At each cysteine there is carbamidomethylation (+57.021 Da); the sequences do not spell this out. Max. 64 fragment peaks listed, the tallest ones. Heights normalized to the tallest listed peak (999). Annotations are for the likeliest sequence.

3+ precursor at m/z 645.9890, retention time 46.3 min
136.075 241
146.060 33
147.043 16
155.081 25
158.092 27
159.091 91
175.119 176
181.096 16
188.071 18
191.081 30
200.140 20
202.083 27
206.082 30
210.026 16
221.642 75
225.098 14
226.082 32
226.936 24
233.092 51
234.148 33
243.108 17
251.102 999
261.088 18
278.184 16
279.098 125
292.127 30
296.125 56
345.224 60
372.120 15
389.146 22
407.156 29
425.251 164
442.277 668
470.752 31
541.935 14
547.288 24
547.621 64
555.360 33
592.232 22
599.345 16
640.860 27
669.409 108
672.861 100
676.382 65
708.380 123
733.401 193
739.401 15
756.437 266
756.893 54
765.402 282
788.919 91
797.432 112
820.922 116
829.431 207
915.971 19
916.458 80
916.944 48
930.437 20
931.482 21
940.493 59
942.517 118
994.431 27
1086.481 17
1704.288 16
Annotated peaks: none made
Peptide: none found
Precursor neutral mass: 1934.945 Da

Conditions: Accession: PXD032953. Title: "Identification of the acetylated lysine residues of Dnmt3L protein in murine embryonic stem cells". The sample analysed here came from Mus musculus. Experimental condition: strain: embryonic stem cells; material: FLAG immunoprecipitate, gel band near 50 kDa; extract: anti-FLAG immunoprecipitation, in-gel trypsin/LysC digest. The protease here was trypsin. The data come from Q Exactive.